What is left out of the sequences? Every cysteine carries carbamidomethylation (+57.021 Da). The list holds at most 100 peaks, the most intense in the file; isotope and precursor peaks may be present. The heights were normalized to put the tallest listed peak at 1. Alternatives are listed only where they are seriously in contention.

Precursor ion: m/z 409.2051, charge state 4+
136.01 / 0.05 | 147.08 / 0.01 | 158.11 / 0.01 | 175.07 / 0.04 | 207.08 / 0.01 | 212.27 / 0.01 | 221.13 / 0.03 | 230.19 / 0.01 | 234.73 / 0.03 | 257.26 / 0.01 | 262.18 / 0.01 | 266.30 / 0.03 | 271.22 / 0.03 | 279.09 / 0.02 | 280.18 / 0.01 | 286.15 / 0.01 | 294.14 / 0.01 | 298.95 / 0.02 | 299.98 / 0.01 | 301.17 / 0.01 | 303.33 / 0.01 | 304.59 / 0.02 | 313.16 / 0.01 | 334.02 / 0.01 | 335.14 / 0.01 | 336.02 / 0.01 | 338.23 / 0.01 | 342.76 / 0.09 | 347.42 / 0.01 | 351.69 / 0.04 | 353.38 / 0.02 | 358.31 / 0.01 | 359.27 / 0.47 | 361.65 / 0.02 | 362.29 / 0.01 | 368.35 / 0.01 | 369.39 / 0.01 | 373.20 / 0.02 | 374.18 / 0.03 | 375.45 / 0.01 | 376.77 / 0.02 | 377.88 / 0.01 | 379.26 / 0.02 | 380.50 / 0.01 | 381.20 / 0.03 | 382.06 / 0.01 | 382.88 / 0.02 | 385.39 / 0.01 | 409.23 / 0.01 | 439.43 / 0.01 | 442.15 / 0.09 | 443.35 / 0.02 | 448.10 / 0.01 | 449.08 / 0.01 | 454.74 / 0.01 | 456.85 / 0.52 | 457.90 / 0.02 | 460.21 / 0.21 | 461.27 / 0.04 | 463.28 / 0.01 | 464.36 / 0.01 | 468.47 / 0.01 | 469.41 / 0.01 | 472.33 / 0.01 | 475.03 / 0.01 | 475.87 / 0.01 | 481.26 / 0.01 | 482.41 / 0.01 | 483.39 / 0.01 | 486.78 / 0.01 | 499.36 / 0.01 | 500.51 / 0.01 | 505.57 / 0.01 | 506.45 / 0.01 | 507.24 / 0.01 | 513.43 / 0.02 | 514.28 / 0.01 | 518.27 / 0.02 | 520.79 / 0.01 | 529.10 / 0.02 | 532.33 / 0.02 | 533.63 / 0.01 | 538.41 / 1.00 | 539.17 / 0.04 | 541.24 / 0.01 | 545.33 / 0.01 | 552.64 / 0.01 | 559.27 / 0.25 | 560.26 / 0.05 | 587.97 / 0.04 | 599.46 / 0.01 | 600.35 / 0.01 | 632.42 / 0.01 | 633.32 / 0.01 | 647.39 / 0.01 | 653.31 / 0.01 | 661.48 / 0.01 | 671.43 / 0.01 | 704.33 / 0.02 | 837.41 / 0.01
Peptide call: RESSVYDISEHRR
Probability correct: 99%
Mass error: -3.4 ppm | Explained intensity: 73% | Precursor neutral mass: 1632.791 Da
Fragment ions: 175.07: y1, 234.73: y3++, 342.76: y5++, 456.85: y7++, 538.41: y8++, 359.27: y8+++, 587.97: y9++, 373.20: b3, 460.21: b4, 559.27: b5, 361.65: b6++, 442.15: b4-H2O, 704.33: b6-H2O, 136.01: imm. Y, 443.35: b4-H2O iso1, 461.27: b4 iso1, 560.26: b5 iso1

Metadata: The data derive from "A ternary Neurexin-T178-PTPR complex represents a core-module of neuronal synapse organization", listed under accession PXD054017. Species listed for the study: Mus musculus and Rattus norvegicus. The sample: material: brain membrane fraction; genotype: NRX3 knockout; treatment: affinity purification with anti-NRX3; method: Orbitrap Elite, CID top10. Proteins were cut into peptides with trypsin. Peptide fragmentation: CID. Fragment tolerance: 0.5 m/z.